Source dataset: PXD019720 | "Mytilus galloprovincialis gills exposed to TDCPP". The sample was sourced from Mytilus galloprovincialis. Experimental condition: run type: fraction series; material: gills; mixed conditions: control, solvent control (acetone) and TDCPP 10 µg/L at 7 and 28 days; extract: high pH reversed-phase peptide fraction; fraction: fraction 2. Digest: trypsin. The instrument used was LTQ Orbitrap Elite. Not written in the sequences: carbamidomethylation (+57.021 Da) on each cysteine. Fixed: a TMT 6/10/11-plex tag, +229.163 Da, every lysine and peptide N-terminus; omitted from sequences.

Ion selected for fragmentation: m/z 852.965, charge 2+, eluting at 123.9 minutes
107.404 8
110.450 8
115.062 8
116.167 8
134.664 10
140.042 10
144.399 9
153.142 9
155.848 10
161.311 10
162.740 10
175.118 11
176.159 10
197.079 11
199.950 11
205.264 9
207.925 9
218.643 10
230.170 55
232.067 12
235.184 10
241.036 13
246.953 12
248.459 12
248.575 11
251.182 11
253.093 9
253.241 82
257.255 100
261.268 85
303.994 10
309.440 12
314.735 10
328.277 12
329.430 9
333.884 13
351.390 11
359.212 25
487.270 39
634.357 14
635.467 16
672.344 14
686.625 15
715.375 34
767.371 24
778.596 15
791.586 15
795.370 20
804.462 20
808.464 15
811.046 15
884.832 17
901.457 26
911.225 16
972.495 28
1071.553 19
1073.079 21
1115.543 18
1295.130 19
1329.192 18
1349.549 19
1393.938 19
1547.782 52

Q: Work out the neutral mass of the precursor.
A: 1703.915 Da, i.e. (m/z − 1.00728) × 2.

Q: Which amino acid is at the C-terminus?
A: K, that is, lysine.

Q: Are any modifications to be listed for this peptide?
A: No, there is none to report.

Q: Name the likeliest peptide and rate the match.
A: EQVEWAVEEK - very strong

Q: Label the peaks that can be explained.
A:
- y3 +EEK, 634.36
- y5 +AV, 804.46
- b1 +E, 359.21
- b2 +Q, 487.27
- b4 +VE, 715.38
- b5 +W, 901.46
- b6 +A, 972.50
- b7 +V, 1071.55
- cleaved tag, 230.17